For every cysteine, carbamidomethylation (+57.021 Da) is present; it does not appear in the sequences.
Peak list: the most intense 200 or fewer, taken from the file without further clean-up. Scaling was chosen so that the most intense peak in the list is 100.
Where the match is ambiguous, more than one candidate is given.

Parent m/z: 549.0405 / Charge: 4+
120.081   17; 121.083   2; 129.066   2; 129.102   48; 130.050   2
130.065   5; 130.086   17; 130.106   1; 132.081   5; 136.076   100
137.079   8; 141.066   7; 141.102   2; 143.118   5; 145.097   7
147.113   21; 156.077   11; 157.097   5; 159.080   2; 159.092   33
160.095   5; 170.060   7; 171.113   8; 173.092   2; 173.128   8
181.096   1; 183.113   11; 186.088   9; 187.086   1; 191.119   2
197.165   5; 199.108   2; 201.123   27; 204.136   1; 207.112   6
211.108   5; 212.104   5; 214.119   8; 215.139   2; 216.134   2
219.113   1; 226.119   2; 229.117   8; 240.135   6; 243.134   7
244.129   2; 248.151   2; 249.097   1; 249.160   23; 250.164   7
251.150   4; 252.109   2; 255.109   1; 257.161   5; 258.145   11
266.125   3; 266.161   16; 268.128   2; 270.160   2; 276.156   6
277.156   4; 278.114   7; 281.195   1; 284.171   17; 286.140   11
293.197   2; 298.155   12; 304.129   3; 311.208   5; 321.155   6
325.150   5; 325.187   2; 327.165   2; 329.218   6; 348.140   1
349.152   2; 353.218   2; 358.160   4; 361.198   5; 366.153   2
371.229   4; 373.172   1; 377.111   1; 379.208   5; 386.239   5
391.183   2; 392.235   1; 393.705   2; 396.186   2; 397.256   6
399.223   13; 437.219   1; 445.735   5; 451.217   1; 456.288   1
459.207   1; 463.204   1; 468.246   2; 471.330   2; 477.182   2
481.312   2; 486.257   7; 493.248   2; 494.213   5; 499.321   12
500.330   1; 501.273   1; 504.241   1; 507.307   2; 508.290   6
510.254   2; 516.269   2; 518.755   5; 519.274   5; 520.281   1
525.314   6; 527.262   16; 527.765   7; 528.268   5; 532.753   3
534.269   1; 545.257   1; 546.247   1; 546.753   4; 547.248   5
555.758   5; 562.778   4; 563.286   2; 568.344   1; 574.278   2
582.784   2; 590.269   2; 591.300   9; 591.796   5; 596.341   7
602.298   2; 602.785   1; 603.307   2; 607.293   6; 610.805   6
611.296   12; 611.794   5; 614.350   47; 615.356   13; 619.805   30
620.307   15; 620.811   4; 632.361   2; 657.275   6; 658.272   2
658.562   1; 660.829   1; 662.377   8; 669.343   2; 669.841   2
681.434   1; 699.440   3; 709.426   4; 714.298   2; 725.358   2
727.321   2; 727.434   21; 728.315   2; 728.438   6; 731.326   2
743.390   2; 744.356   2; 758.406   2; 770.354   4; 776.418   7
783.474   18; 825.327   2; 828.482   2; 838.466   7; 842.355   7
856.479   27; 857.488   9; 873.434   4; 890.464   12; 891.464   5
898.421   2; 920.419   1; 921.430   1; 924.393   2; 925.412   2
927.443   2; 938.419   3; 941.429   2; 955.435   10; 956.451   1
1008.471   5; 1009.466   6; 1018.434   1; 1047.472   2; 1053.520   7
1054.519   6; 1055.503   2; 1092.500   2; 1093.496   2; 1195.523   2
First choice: KSIGLDLEVGGAYNNHQLHK
Reliability: 99%
Could also be: nothing close
Formula: C96H153N29O30 | Bond coverage: 18 of 19 | From protein: Outer membrane protein beta-barrel domain-containing protein (TDE_2308, Q73KB1) | Residues: 23-42 | Protein's organism: Treponema denticola | Peptide ends: one end was not made by the enzyme
Ion assignments: 129.066 [GA internal], 129.102 [y1-H2O], 130.086 [y1-NH3], 136.076 [Imm-Y], 137.079 [Imm-Y 13C], 143.118 [IG-CO internal], 147.113 [y1], 157.097 [VG internal], 171.113 [IG internal], 173.128 [SI-CO internal], 183.113 [SI-H2O internal], 186.088 [GGA internal], 199.108 [b2-NH3], 201.123 [SI internal], 214.119 [VGG internal], 215.139 [LE-CO internal], 216.134 [b2], 229.117 [LD internal], 240.135 [SIG-H2O internal], 243.134 [LE internal], 251.150 [LH internal], 252.109 [NH internal], 258.145 [SIG internal], 266.125 [HQ internal], 266.161 [y2-H2O], 278.114 [YN internal], 284.171 [y2], 286.140 [GLD internal], 311.208 [b3-H2O], 329.218 [b3], 349.152 [AYN internal], 358.160 [DLE internal], 366.153 [NNH internal], 371.229 [SIGL internal], 379.208 [HQL internal], 386.239 [b4], 397.256 [y3], 399.223 [IGLD internal], 437.219 [y7-NH3++], 445.735 [y7++], 471.330 [a5], 481.312 [b5-H2O], 494.213 [NNHQ internal], 499.321 [b5], 507.307 [y4-H2O], 508.290 [y4-NH3], 516.269 [HQLH internal], 518.755 [y8-NH3++], 525.314 [y4], 527.262 [y8++], 527.765 [y8++ 13C], 528.268 [y8++ 13C2], 562.778 [y9++], 582.784 [y10-NH3++], 591.300 [y10++], 591.796 [y10++ 13C], 596.341 [b6-H2O], 603.307 [y16+++], 611.296 [y11-NH3++], 611.794 [y11-NH3++ 13C], 614.350 [b6], 615.356 [b6 13C], 619.805 [y11++], 620.307 [y11++ 13C], 620.811 [y11++ 13C2], 660.829 [y12-NH3++], 662.377 [y5], 669.343 [y12++], 669.841 [y12++ 13C], 699.440 [a7], 709.426 [b7-H2O], 727.434 [b7], 728.438 [b7 13C], 776.418 [y6], 828.482 [a8], 838.466 [b8-H2O], 856.479 [b8], 857.488 [b8 13C], 873.434 [y7-NH3], 890.464 [y7], 891.464 [y7 13C], 1053.520 [y8], 1054.519 [y8 13C]

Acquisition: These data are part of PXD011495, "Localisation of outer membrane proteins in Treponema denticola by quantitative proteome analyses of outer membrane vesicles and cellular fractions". The analysed material came from Treponema denticola ATCC 35405. Recorded for this sample: strain: ATCC 35405. Digestion enzyme: trypsin. Instrument for these spectra: Q Exactive.